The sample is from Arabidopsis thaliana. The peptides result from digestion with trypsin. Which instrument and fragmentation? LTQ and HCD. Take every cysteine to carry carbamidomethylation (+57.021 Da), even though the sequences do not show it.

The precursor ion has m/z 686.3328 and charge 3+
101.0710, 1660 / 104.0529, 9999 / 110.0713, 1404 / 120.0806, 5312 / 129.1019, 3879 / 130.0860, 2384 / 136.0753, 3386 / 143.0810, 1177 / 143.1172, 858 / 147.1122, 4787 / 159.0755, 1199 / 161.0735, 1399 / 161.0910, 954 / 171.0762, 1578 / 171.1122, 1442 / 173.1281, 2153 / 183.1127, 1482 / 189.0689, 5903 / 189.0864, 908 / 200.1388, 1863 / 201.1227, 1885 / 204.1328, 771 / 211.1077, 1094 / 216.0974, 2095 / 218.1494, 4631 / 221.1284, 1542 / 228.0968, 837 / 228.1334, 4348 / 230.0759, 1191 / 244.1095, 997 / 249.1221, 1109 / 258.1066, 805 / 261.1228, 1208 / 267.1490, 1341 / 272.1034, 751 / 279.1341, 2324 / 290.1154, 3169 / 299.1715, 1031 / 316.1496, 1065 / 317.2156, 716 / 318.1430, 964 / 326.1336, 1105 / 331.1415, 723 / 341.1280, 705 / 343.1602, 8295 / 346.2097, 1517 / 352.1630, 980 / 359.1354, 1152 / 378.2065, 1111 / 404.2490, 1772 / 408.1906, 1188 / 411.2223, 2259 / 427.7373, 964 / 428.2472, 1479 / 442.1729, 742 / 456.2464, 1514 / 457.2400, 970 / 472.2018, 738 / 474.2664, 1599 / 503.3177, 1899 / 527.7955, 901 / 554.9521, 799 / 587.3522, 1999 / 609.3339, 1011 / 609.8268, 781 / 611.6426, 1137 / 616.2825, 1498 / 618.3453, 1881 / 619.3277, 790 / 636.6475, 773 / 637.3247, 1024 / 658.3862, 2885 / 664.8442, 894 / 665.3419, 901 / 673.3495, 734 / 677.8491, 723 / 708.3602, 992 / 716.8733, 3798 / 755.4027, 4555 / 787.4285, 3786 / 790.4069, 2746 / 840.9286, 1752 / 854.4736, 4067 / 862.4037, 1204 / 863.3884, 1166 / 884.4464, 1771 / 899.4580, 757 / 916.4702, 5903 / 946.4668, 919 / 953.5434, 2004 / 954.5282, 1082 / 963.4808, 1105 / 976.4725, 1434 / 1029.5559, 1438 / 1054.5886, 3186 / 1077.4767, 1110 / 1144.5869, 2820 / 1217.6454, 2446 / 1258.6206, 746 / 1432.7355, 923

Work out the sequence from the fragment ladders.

The neutral mass calculated from the precursor m/z 686.3328 and charge 3+ is 2055.977 Da.

y series from the C-terminal end, starting value H2O + H+ (19.018):
y1 147.1122: +128.0944 = K
y2 218.1494: +71.0372 = A
y3 317.2156: +99.0662 = V
y4 404.2490: +87.0334 = S
y5 503.3177: +99.0687 = V
y6 618.3453: +115.0276 = D
y7 755.4027: +137.0574 = H
y8 854.4736: +99.0709 = V
y9 953.5434: +99.0698 = V
y10 1054.5886: +101.0452 = T
y11 1217.6454: +163.0568 = Y
y13 1432.7355: +215.0901 = a mass that would fit N + T, or Q + S
Going from the last y ion to the whole peptide (MH+): 624.25 = residues not identified by this step

Series: b; read from: N-terminus; start: a proton (1.007):
b2 189.0689: +188.0616 = a mass that would fit G + M, or S + T
b3 290.1154: +101.0465 = T

Joining the ladders at b 290.1154 and y 1432.7355: 335.14 = residues not identified by this step

What the steps support is [188.0616 Da]T[335.14 Da][215.0901 Da]YTVVHDVSVAK; they leave the rest open.

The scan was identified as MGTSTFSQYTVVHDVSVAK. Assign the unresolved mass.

Gap 188.0616 -> MG (188.062)
Gap 335.14 -> STF (335.148)
Gap 215.0901 -> SQ (215.091)
Its calculated mass is 2055.994 Da, and the precursor gives 2055.977.

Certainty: high, 90%
Identified fragments:
imm(M)	104.0529
b2+	189.0689
imm(F)	120.0806
y1+	147.1122
y2+	218.1494
y7+	755.4027
y8+	854.4736
y1-H2O+	129.1019
y13++	716.8733
imm(Y)	136.0753
y10+	1054.5886
b3+	290.1154
y14++	790.4069
y11+	1217.6454
y1-NH3+	130.0860
int(SQ)	216.0974
y9+	953.5434
y5+	503.3177
y2-NH3+	201.1227
y6+	618.3453
y2-H2O+	200.1388
y4+	404.2490
y16++	884.4464
y15++	840.9286
imm(Q)	101.0710
int(TS-H2O)	171.0762
int(TF-CO)	221.1284
int(VA)	171.1122
imm(H)	110.0713
a2+	161.0735
int(GT)	159.0755
b4-H2O+	359.1354
y7++	378.2065
int(TF)	249.1221
y18++	963.4808
y11++	609.3339
y13-NH3++	708.3602
int(VHD)	352.1630
y8++	427.7373
int(TS-CO)	161.0910
y13+	1432.7355
int(TS)	189.0864
y10++	527.7955
y12-NH3++ iso1	665.3419
y12-NH3++	664.8442
int(VA-CO)	143.1172
b3-H2O+	272.1034
y12++	673.3495
y3+	317.2156